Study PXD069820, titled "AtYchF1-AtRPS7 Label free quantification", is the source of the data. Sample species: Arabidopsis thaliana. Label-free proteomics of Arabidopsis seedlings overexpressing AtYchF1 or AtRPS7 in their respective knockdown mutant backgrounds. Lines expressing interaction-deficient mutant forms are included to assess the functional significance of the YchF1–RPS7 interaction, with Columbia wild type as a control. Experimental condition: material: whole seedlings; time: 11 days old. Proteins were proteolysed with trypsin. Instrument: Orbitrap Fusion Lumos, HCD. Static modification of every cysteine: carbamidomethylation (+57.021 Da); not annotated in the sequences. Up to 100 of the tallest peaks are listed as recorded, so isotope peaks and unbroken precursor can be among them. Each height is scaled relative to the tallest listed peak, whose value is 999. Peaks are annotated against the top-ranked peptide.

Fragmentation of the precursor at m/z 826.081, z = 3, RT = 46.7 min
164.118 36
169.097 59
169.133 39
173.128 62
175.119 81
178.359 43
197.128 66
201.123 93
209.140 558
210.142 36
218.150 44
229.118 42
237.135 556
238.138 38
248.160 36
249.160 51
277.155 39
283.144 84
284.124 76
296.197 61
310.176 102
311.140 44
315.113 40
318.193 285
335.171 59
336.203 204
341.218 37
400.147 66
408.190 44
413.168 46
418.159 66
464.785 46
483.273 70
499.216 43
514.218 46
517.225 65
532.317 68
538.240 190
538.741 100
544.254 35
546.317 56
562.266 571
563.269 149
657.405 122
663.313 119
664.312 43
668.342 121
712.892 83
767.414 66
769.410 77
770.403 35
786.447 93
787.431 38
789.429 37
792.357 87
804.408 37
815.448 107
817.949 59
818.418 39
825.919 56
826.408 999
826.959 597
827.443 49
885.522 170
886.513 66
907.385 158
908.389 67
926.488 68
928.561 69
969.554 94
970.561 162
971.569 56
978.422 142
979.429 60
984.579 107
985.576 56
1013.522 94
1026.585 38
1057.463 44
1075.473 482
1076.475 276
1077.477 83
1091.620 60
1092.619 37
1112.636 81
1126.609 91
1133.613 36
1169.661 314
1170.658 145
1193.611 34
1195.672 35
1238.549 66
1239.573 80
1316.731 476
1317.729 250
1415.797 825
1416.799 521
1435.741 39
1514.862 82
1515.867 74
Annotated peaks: y2 248.160 | internal-PAD 284.124 | internal-PVV 296.197 | internal-PGC 315.113 | b2 335.171 | y3 408.190 | internal-PADE 413.168 | b8 2+ 464.785 | internal-PADET 514.218 | y10 2+ 538.240 | y10 2+ M+1 538.741 | y5-H2O 544.254 | b9 2+ 546.317 | y5 562.266 | y5 M+1 563.269 | y6 663.313 | y6 M+1 664.312 | y7 792.357 | y8 907.385 | y8 M+1 908.389 | b8 928.561 | y9 978.422 | y9 M+1 979.429 | y10-H2O 1057.463 | y10 1075.473 | y10 M+1 1076.475 | y10 M+2 1077.477 | b9 1091.620 | b9 M+1 1092.619
Top hit: YK(carb)GKPVVLYFYPADETPGCTK
Assignment confidence: leaning, 80%
Competing matches: (carb)-YKGKPVVLYFYPADETPGCTK - doubtful, 10%; another sequence or form - doubtful, 10%
The doubt is over which residue is modified.
Precursor neutral mass: 2475.221 Da